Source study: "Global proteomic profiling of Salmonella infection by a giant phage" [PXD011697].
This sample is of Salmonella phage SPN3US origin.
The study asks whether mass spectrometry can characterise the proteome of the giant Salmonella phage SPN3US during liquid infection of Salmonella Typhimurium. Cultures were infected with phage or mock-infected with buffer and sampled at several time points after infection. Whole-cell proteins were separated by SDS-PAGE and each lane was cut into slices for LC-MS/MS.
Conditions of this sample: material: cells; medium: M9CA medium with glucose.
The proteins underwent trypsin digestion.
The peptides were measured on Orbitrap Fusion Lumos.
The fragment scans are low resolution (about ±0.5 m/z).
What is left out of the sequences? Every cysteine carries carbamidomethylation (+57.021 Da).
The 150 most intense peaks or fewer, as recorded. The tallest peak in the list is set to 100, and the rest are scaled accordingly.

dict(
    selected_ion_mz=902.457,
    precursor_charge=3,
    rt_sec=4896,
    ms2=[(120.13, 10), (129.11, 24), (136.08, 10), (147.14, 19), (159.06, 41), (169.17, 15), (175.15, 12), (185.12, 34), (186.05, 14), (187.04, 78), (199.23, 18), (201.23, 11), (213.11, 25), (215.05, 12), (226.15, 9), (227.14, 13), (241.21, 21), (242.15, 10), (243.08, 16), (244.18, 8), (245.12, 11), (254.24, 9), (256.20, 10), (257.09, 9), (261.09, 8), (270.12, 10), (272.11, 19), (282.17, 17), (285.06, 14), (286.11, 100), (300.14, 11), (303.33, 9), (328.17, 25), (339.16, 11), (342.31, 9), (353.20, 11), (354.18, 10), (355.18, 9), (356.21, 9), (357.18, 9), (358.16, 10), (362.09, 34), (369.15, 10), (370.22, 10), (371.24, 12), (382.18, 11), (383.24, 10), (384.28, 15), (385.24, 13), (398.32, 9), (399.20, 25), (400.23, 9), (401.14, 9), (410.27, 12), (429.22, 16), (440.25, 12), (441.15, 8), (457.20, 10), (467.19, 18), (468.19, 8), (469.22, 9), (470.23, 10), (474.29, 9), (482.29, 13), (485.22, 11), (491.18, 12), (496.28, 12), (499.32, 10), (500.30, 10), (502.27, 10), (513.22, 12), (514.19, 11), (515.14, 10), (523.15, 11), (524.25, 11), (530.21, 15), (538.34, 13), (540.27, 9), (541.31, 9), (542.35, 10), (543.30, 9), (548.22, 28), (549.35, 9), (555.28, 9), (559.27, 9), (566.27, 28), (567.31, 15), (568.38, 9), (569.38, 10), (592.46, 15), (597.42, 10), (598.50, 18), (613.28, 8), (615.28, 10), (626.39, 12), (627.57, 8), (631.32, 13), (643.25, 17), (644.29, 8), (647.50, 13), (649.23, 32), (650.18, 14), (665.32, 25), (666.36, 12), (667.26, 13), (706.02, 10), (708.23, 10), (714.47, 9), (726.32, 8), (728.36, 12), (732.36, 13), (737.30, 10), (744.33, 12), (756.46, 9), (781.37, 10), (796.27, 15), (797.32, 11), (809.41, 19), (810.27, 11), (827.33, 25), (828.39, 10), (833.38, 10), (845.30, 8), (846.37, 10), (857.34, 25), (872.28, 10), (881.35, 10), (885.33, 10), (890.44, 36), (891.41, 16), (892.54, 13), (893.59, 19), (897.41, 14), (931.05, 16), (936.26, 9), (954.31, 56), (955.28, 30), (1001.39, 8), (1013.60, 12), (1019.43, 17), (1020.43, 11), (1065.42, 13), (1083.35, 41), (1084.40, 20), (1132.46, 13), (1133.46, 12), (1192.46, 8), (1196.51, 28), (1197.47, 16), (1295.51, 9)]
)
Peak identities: {"147.14": "y1", "362.09": "y4", "491.18": "y5", "548.22": "y6", "649.23": "y7", "796.27": "y8", "897.41": "y9", "954.31": "y10", "1083.35": "y11", "1196.51": "y12", "1295.51": "y13", "931.05": "y20^2", "187.04": "b2", "286.11": "b3", "399.20": "b4", "643.25": "b6", "744.33": "b7", "845.30": "b8", "706.02": "b15^2", "530.21": "y6-18", "1065.42": "y11-18", "827.33": "b8-18", "159.06": "a2", "726.32": "y15^2 or b7-18", "400.23": "b4 iso1", "549.35": "y6 iso1", "644.29": "b6 iso1", "650.18": "y7 iso1", "828.39": "b8-18 iso1", "955.28": "y10 iso1", "1084.40": "y11 iso1", "1197.47": "y12 iso1"}
Putative peptide: SVVIDETTPAIGAGVVIEGTM[Oxidation]TGEGGTK - 0.99
Matched intensity: 35% | Backbone bonds with an ion: 17 of 27 | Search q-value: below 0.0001 | Measured neutral mass: 2704.349 Da | Order not fixed by the main ion series: S1-V2, D5-E6, P9-V15, G25-T27